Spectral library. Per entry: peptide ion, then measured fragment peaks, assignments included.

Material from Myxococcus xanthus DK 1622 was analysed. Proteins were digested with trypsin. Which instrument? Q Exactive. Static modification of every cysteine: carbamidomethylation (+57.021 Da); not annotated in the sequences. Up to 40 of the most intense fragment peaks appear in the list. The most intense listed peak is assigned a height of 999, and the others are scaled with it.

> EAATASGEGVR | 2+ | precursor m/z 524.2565
(74.061,296) "T immonium"
(84.045,110) "E-H2O immonium"
(84.082,59)
(86.097,51)
(97.224,63)
(100.076,39)
(102.055,156) "a1"
(110.072,44)
(112.087,56) "R-NH3 immonium"
(127.086,47)
(129.103,174)
(130.050,35)
(141.103,42)
(145.097,325)
(155.082,446)
(158.093,40) "y1-NH3"
(159.077,64) "internal AS"
(169.097,44)
(173.092,780) "a2"
(175.119,356) "y1"
(183.077,215) "b2-H2O"
(201.087,482) "b2"
(217.081,37)
(226.119,201)
(227.250,63)
(254.113,160) "b3-H2O"
(272.125,152) "b3"
(331.209,172) "y3"
(337.150,423)
(355.159,214) "b4-H2O"
(379.692,42) "y8-H2O^2"
(380.195,62)
(408.187,130)
(415.214,42) "y9-H2O^2"
(479.499,37)
(517.275,290) "y5"
(604.305,999) "y6"
(675.342,688) "y7"
(776.389,460) "y8"
(847.428,332) "y9"
Confidence: 99%

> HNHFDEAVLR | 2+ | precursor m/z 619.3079
(86.097,384) "L/I immonium"
(110.072,999) "H immonium"
(129.102,219)
(136.076,80)
(141.102,67)
(147.113,144)
(155.093,75)
(158.092,69) "y1-NH3"
(169.096,78)
(175.119,524) "y1"
(185.164,35) "internal VL-CO"
(207.088,208)
(211.145,60)
(213.086,81)
(213.160,38) "internal VL"
(224.114,109) "a2"
(235.083,290) "b2-NH3"
(235.105,37)
(252.109,786) "b2"
(271.176,79) "y2-NH3"
(294.181,317) "y5^2"
(326.171,39)
(327.205,124)
(371.157,242) "b3-H2O"
(408.225,144)
(409.208,174)
(458.307,122) "y4"
(493.752,151) "y8^2"
(506.262,166)
(542.264,74) "y9-NH3^2"
(550.776,132) "y9^2"
(587.354,230) "y5"
(601.335,82)
(601.788,163)
(602.294,171)
(610.794,183) "precursor-NH3^2"
(702.378,199) "y6"
(849.446,352) "y7"
(986.505,479) "y8"
(1100.547,170) "y9"
Confidence: 99%